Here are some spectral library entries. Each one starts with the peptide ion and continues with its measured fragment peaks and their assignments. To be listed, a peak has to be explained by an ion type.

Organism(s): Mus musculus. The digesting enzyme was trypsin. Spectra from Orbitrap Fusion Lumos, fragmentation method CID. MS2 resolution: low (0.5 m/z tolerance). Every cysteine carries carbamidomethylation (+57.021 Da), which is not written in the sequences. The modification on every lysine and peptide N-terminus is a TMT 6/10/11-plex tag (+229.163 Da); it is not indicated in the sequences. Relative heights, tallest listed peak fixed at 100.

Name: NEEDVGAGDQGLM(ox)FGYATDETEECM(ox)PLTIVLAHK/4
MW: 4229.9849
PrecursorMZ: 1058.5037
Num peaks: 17
513.35 16 y2
610.96 18 y9^2
717.29 19 b4
816.42 97 b5
842.04 19 y20^3
891.17 21 y21^3
944.08 85 y14^2
1008.69 51 y15^2
1116.61 100 b9 or y17^2
1143.16 24 y18-18^2
1151.92 41 y18^2
1244.56 36 b10
1245.66 26 b10 M+1
1336.06 41 y21^2
1409.54 24 y22^2
1414.64 41 b12
1415.79 32 b12 M+1
Conf.: confident

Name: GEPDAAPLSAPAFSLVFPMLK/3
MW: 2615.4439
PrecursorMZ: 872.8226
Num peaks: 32
376.49 10 y1
416.20 3 b2
489.37 5 y2
561.03 20 b10-18^2
569.74 6 b10^2
618.58 3 b11^2
620.42 4 y3
654.10 13 b12^2
699.33 5 b5
717.41 100 y4
718.44 56 y4 M+1
727.33 23 b13^2
740.22 13 y11^2
770.36 48 b6
771.29 25 b6 M+1
818.76 67 y13^2 or b15-18^2
827.76 9 b15^2
846.53 3 y5-18
864.43 63 y5
865.47 33 y5 M+1
877.38 45 b16^2
950.92 91 b17^2
963.50 33 y6
980.43 11 b8
981.58 6 b8 M+1
1067.48 6 b9
1076.68 3 y7
1110.58 13 a10
1120.49 6 b10-18
1138.55 44 b10
1163.59 3 y8
1478.86 3 y11
Conf.: confident

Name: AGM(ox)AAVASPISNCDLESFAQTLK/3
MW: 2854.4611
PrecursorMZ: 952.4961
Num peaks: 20
376.35 51 y1
489.42 26 y2
590.41 31 y3
718.38 30 y4
738.53 17 b13^2
771.22 15 y11^2
789.45 48 y5
817.37 23 b7
818.35 13 b7 M+1
904.51 75 b8
936.57 37 y6
960.79 15 b17^2
1020.03 16 y16^2
1023.56 31 y7
1025.06 18 b18-18^2
1114.57 29 b10
1175.14 33 b21-18^2
1184.22 61 b21^2
1231.69 100 b22-18^2
1240.53 14 b22^2 or y21-18^2
Conf.: confident

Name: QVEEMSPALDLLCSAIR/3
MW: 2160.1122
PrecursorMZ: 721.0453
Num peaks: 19
288.22 18 y2
359.17 13 y3
446.29 28 y4
551.39 19 b8^2
606.25 76 y5
607.78 29 b9^2
614.93 43 y11^2
658.45 11 y12^2
778.45 100 b12^2
832.52 17 y7
846.36 38 b5
858.42 32 b13^2
915.38 16 b6-18
928.39 79 b15-18^2
933.31 55 b6
937.58 19 b15^2
947.57 29 y8
993.96 38 b16^2
1101.45 11 b8
Conf.: confident

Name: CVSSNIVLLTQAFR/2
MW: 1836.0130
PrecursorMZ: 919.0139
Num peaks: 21
362.17 40 a1
390.15 89 b1
461.15 24 a2
489.24 38 b2
521.25 18 y4
576.20 30 b3
622.26 44 y5
663.41 19 b4
735.33 43 y6
777.27 73 b5
848.48 60 y7
849.39 41 y7 M+1
862.36 23 a6
890.25 100 b6
947.28 41 y8
989.39 60 b7
1102.41 55 b8
1174.60 35 y10
1261.61 25 y11
1348.66 55 y12
1447.95 31 y13
Conf.: confident